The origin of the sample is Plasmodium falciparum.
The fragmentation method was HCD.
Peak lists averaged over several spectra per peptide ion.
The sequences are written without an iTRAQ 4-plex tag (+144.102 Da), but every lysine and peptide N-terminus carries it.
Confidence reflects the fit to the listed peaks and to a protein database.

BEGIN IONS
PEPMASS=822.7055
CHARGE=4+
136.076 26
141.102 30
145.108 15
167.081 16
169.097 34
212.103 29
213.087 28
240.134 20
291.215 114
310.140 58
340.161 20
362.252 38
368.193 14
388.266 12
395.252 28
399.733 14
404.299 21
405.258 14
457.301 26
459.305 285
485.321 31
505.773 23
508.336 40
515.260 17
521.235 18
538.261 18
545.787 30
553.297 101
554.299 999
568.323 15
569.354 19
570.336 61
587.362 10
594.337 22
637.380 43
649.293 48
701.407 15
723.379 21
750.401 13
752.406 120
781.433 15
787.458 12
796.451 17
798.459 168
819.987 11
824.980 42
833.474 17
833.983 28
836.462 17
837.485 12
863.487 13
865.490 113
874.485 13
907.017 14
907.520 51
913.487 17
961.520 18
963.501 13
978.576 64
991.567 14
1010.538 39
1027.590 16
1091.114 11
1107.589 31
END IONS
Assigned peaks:
291.215  y1 +K
362.252  y2 +A
459.305  y3 +P
587.362  y4 +Q
701.407  y5 +N
798.459  y6 +P
399.733  y6(2+)
913.487  y7 +D
1010.538  y8 +P
505.773  y8(2+)
1107.589  y9 +P
554.299  y9(2+)
395.252  b2 +HL
508.336  b3 +I
637.380  b4 +E
752.406  b5 +D
865.490  b6 +L
978.576  b7 +I
833.983  b12(2+)
907.520  b13(2+) +F
991.567  b15(2+) +PA
1091.114  b17(2+) +AQ
569.354  y4-18
570.336  y4-17
781.433  y6-17
545.787  y9-17(2+)
824.980  b12-18(2+)
837.485  a6
141.102  int(PA-28)
169.097  int(PA)
212.103  int(PN)
213.087  int(PD)
240.134  int(PAA)
310.140  int(PPD)
340.161  int(PNQ)
368.193  int(PAAQ)
521.235  int(PPDPN)
594.337  int(SSKF)
649.293  int(PPDPNQ)
145.108  cleaved tag
Call: HLIEDLIIESSKFPAAQPPDPNQPAK - 99%
Chemical formula: C141[13C]9H239N36[15N]3O43; Calculated monoisotopic mass: 3286.7927 Da; Matched intensity: 85%; Residues whose order the peaks leave open: H1-L2, I8-K12, P14-A15, A16-Q17